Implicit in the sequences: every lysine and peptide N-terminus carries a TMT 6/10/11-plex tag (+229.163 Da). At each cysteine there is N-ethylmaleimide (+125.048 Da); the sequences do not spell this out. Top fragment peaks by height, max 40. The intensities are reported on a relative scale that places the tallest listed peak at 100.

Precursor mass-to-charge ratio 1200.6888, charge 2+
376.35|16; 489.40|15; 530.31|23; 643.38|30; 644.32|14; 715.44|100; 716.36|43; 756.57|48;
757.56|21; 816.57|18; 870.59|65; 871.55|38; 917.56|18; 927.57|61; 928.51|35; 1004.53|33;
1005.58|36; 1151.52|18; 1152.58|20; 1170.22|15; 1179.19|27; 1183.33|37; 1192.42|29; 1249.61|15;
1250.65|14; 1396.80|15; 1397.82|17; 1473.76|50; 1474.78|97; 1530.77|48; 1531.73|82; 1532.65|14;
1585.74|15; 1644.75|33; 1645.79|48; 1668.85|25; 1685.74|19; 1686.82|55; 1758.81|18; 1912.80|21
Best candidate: AAGTLLNGPPQFSTTPEIK 99%
Modified residues: only the fixed ones; Formula: C103[13C]8H180N24[15N]2O32; Monoisotopic mass: 2399.3466 Da; Precursor error: +6.8 ppm; Precursor neutral mass: 2399.363 Da
Matched peaks:
ion	m/z
y(1) +K	376.35
y(2) +I	489.40
y(4) +PE	715.44
y(5) +T	816.57
y(6) +T	917.56
y(7) +S	1004.53
y(8) +F	1151.52
y(11) +PPQ	1473.76
y(12) +G	1530.77
y(13) +N	1644.75
b(4)	530.31
b(5) +L	643.38
b(6) +L	756.57
b(7) +N	870.59
b(8) +G	927.57
b(11) +PPQ	1249.61
b(12) +F	1396.80
b(15) +STT	1685.74
b(15)-NH3	1668.85
precursor-NH3^2+	1192.42
b(5) 13C	644.32
y(4) 13C	716.36
b(6) 13C	757.56
b(7) 13C	871.55
b(8) 13C	928.51
b(11) 13C	1250.65

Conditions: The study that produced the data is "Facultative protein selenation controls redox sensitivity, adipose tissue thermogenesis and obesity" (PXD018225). Species of origin: Mus musculus. Enzyme: trypsin. Mass spectrometer LTQ Orbitrap Velos, fragmentation CID. Fragment tolerance: 0.5 m/z.